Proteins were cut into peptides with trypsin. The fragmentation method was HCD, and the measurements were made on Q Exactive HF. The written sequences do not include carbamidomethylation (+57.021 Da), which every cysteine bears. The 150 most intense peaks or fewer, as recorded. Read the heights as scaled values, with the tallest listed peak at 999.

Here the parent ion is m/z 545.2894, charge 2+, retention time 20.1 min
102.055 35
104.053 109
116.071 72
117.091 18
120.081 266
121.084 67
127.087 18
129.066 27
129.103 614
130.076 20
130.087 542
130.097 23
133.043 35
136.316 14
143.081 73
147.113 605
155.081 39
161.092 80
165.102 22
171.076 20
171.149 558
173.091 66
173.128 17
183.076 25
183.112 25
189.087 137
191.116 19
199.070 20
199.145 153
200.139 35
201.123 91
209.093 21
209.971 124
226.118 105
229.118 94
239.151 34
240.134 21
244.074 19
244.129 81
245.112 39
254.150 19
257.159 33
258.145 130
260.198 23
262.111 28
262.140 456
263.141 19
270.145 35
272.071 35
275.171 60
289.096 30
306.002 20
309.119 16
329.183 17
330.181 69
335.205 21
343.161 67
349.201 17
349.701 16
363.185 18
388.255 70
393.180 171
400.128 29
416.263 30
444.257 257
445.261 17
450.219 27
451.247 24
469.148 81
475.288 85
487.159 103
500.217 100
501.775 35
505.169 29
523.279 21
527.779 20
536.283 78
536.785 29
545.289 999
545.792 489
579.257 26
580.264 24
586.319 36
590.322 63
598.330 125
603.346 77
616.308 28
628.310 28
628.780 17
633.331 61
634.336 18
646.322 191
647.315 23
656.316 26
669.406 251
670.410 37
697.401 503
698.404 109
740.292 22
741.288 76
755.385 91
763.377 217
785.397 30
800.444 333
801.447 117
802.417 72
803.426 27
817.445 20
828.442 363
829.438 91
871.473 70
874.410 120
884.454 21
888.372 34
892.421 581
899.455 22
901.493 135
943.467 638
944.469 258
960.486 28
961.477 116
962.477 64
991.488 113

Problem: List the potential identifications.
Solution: STVRPGVMDK
How sure: 99%

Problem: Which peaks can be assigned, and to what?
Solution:
p(2+): 545.289
b9: 943.467
y1-H2O: 129.103
y1: 147.113
y1-NH3: 130.087
b7: 697.401
p(2+) 13C: 545.792
y2: 262.140
b8: 828.442
a8: 800.444
b9 13C: 944.469
b4: 444.257
a7: 669.406
y6: 646.322
y3: 393.180
b2: 189.087
y8: 901.493
b6: 598.330
a8 13C: 801.447
b7 13C: 698.404
immonium M: 104.053
internal PGVMD: 500.217
internal TV: 201.123
y2-H2O: 244.129
a2: 161.092
p-H2O(2+): 536.283
y7: 802.417
internal PG: 155.081
y2-NH3: 245.112
a7 13C: 670.410
y9(2+): 501.775
b3-H2O: 270.145
y7-NH3: 785.397
a4: 416.263
p-H2O(2+) 13C: 536.785
y6-H2O: 628.310
y7 13C: 803.426
internal TV-H2O: 183.112
y8(2+): 451.247
b2-H2O: 171.076
internal PGV: 254.150
y2 13C: 263.141
internal PG-CO: 127.087
b4 13C: 445.261
internal TV-CO: 173.128
b7(2+): 349.201

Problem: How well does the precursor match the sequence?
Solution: Theory gives m/z 545.2897; the error is then -0.5 ppm.

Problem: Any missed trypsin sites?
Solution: Missed cleavages: none.